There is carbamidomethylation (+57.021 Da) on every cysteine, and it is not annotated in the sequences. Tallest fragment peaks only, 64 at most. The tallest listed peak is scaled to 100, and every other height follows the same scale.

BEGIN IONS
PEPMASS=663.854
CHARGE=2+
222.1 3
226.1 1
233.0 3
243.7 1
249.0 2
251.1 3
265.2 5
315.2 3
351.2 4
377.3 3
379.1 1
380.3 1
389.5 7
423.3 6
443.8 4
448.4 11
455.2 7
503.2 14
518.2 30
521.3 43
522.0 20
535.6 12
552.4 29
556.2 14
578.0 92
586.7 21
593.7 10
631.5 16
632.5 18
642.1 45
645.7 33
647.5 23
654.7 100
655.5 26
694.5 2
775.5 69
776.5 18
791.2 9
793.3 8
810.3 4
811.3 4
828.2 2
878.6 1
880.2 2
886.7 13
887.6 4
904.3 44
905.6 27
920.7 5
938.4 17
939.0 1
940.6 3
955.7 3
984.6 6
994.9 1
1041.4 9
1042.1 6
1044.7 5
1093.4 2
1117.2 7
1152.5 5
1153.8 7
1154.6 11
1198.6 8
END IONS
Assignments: 518.2 = y4, 647.5 = y5 +E, 775.5 = y6 +K, 904.3 = y7 +E, 1041.4 = y8 +H, 521.3 = y8^2, 1154.6 = y9 +L, 578.0 = y9^2, 423.3 = b4, 552.4 = b5 +E, 938.4 = b8 +KEE, 1152.5 = b10 +TL, 791.2 = b7-H2O, 654.7 = precursor-H2O^2, 776.5 = y6 isotope
Sequence: TALHEKEETLR [secure]
Modifications: none
Chemical formula: C56H95N17O20
Calculated mass: 1325.6939 Da
Cleavages seen: 8 of 10
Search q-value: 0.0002
Stretches of unproven order: T1-A2, T9-L10

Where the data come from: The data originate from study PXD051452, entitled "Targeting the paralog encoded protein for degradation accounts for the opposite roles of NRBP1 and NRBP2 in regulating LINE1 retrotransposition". Source species: Homo sapiens. The study asks how the paralogous pseudokinases NRBP1 and NRBP2 regulate LINE1 retrotransposition. Endogenous NRBP1/2 was immunoprecipitated from MCF-7 cells with an antibody recognising both proteins and compared with a normal rabbit IgG control, in three replicates, to define the interactome. The proteins underwent trypsin digestion. MS2 resolution: low (0.5 m/z tolerance).